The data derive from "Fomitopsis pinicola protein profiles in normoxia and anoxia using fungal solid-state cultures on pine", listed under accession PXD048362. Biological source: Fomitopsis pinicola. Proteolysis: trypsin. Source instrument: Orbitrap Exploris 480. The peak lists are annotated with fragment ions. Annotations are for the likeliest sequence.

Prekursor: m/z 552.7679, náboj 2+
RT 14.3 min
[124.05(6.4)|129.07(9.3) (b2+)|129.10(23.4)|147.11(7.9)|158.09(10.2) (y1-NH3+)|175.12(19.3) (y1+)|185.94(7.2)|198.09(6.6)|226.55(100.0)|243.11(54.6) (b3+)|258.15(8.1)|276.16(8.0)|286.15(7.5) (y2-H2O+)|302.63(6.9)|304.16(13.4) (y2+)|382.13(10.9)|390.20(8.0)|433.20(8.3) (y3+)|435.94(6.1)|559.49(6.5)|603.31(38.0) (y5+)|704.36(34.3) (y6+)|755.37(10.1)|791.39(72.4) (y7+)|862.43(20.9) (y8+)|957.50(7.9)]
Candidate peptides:
1. AGNASTGLEER: very high, 99%
Molecular formula: C43H73N15O19 | Precursor mass error: +0.5 ppm | Backbone bonds with an ion: 8 of 10 | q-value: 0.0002 | Protein match: CS domain-containing protein (FOMPIDRAFT_1024083, S8E352) | Order taken from the database: A1-G2, G7-L8